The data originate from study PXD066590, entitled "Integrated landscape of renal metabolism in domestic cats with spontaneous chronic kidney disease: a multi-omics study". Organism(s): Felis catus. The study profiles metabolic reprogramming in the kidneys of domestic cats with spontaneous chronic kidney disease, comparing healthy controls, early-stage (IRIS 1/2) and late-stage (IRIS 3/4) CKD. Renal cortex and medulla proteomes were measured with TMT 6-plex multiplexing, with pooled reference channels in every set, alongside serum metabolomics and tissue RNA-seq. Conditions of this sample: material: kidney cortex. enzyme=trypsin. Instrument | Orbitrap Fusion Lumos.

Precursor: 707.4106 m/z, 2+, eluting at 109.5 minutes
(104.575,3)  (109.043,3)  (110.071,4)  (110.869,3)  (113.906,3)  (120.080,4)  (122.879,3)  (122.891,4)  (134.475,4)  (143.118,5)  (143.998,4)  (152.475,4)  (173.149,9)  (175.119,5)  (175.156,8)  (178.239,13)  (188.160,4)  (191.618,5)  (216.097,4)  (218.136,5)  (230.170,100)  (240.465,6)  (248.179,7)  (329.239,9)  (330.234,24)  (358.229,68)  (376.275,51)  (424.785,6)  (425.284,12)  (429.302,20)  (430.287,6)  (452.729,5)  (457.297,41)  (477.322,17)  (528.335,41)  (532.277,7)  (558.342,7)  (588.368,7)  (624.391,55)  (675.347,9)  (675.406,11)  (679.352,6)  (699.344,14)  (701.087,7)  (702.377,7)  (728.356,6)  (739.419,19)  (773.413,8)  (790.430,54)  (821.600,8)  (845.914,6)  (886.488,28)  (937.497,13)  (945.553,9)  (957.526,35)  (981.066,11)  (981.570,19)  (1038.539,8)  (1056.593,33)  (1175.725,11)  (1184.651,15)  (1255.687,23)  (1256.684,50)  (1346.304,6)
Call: (+229.16)-QVAFDFTK(+229.16), firm, 99%
Mods: a TMT 6/10/11-plex tag on the N-terminus and a TMT 6/10/11-plex tag on K8; Formula: C61[13C]8H106N12[15N]2O17; Bond coverage: 7 of 7; From protein: ENTH domain-containing protein (PICALM, A0ABI7YYW7); Location: 140-147; Organism: Felis catus; Neutral mass: 1412.807 Da
Identified fragments:
230.170	tag ion
358.229	b1
624.391	y3
790.430	b5
376.275	y1
457.297	b2
528.335	b3
957.526	y6
1056.593	y7
886.488	y5
330.234	a1
429.302	a2
739.419	y4
477.322	y2
937.497	b6
675.406	b4
1038.539	b7
120.080	Imm-F